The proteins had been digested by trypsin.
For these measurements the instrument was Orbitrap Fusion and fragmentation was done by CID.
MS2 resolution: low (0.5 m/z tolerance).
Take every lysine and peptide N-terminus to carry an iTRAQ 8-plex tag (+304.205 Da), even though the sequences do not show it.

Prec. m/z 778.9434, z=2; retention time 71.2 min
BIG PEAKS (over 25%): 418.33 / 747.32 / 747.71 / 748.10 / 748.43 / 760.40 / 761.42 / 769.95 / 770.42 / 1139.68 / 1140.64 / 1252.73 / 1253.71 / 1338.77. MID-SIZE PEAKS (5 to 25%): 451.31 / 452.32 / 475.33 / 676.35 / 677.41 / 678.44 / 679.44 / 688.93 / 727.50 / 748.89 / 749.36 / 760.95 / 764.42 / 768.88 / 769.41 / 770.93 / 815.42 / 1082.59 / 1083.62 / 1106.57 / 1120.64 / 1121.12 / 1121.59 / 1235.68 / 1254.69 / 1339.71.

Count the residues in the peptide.
The peptide is 8 residues long.

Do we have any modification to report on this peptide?
No reportable modification.

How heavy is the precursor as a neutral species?
That works out to 1555.872 Da: (m/z − 1.00728) × 2.

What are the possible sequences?
LGPNEQYK
Certainty: 95%
Next best: none

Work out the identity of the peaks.
418.33 [b1], 451.31 [y1], 475.33 [b2], 770.42 [precursor-18^2], 815.42 [b5], 1082.59 [y6], 1083.62 [y6+i], 1106.57 [b7], 1121.59 [y7-18], 1139.68 [y7], 1140.64 [y7+i]